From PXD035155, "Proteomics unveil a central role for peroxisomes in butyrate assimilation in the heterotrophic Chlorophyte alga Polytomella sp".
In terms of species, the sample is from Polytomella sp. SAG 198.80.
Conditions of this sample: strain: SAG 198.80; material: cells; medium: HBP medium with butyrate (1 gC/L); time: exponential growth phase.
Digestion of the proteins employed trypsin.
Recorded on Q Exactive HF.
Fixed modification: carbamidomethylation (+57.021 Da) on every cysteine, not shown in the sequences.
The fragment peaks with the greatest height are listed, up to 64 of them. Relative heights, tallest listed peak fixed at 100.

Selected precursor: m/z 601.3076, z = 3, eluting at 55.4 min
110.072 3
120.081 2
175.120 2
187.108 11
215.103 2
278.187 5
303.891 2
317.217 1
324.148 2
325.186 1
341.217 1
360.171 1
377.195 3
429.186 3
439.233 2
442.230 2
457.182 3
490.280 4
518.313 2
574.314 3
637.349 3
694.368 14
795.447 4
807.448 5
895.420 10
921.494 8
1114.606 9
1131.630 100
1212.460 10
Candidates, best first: {"DVDGFHPLNLGFLAMR": 0.99}
Calculated monoisotopic mass: 1800.8981 Da
Precursor error: +1.6 ppm
Share of listed intensity explained: 79%
Backbone bonds with an ion: 9 of 15
Protein match: Tetrahydrofolate dehydrogenase/cyclohydrolase (A6XGU7)
Observed mass: 1800.901 Da
Order not shown by the fragments: D1-V2, D3-H6, P7-L8, A14-M15
Peak identities:
175.120  y1 +R
377.195  y3 +AM
490.280  y4 +L
637.349  y5 +F
694.368  y6 +G
807.448  y7 +L
921.494  y8 +N
1131.630  y10 +PL
215.103  b2 +DV
360.171  y3-NH3
1114.606  y10-NH3
187.108  a2
325.186  int PLN
341.217  int LNL
457.182  int DGFH
110.072  imm. H
120.081  imm. F